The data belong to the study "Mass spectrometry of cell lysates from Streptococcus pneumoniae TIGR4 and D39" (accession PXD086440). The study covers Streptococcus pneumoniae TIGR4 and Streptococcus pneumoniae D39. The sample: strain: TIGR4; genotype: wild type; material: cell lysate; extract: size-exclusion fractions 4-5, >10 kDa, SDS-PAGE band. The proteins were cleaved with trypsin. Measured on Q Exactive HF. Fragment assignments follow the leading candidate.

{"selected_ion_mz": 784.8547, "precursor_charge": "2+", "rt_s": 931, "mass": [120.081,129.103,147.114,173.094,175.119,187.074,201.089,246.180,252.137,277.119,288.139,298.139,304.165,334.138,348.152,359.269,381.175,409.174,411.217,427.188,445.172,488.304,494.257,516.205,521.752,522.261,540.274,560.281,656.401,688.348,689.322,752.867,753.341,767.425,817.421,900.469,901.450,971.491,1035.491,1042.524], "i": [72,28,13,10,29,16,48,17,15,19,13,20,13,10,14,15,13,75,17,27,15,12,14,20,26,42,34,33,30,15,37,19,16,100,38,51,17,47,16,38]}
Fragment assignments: [(120.08, "Imm-F"), (175.12, "y1"), (187.07, "b2"), (304.17, "y2"), (334.14, "b3"), (445.17, "b4-18"), (516.21, "b5-18"), (560.28, "y4"), (689.32, "y5"), (817.42, "y6"), (971.49, "y8-64"), (1035.49, "y8"), (1042.52, "y9-64")]
Interpretation: EGFEAAM(ox)KEQQER
Assignment confidence: confident, 99%
Modifications: oxidation on M7; Formula: C64H101N19O25S; Calculated monoisotopic mass: 1567.6937 Da; Precursor error: +0.7 ppm; Matched intensity: 35%; Organism: Streptococcus pneumoniae; Order not fixed by the main ion series: E1-G2, E4-A5, A6-M7